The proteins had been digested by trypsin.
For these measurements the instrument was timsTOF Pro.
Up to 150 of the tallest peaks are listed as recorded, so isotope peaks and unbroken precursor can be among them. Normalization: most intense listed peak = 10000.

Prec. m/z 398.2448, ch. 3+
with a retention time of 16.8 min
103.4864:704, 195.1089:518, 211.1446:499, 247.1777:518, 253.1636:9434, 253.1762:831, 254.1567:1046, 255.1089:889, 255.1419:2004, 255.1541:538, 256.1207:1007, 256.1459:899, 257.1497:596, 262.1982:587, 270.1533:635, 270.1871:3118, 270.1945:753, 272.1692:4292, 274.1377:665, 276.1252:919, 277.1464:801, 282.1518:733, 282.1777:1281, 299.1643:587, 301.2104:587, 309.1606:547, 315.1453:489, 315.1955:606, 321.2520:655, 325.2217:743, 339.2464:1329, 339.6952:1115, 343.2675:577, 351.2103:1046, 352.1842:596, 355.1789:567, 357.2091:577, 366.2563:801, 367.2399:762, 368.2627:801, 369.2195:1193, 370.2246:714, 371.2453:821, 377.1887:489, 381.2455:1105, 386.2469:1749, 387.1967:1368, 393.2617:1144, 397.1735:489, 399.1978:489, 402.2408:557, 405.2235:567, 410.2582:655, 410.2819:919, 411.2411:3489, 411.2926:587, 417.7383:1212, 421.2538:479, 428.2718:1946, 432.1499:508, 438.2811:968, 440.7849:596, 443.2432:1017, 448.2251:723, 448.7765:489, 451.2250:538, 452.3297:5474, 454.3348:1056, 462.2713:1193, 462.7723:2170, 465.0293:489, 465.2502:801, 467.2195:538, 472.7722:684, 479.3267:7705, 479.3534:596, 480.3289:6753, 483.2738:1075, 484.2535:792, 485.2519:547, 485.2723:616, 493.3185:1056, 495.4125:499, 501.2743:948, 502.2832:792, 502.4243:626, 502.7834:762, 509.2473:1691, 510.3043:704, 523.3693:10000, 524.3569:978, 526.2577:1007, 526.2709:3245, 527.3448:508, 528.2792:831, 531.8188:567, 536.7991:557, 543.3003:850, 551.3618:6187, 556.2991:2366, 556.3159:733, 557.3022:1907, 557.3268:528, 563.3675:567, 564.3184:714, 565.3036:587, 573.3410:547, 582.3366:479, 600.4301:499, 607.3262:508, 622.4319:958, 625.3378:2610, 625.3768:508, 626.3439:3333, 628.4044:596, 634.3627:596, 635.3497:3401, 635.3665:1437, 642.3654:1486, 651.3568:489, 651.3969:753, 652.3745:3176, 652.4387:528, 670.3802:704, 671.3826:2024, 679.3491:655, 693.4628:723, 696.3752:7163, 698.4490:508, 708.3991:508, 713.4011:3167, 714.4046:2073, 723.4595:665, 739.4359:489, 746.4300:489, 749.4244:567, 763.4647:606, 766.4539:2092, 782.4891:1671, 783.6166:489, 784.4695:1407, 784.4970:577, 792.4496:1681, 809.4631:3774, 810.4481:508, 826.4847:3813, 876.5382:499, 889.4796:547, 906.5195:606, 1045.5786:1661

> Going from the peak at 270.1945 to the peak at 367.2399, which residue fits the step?
A difference of 97.0454 is observed; it matches proline (P), residue mass 97.0528.

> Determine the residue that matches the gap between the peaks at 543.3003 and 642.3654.
Here the gap is 99.0651, a match for valine (V) with its residue mass of 99.0684.

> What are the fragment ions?
272.1692  y2
428.2718  y3
543.3003  y4
642.3654  y5
713.4011  y6
357.2091  y6++
826.4847  y7
462.2713  y8++
270.1945  b2
367.2399  b3
551.3618  b5
255.1419  y2-NH3
410.2582  y3-H2O
411.2411  y3-NH3
526.2709  y4-NH3
625.3378  y5-NH3
696.3752  y6-NH3
809.4631  y7-NH3
906.5195  y8-NH3
531.8188  y9-NH3++
253.1636  b2-NH3
339.2464  a3
523.3693  a5
282.1777  int PIA
381.2455  int PIAV
438.2811  int RPIA
652.3745  int PIAVDR
714.4046  y6 isotope

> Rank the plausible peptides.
{"LRPIAVDRPR": "near certain, 99%"}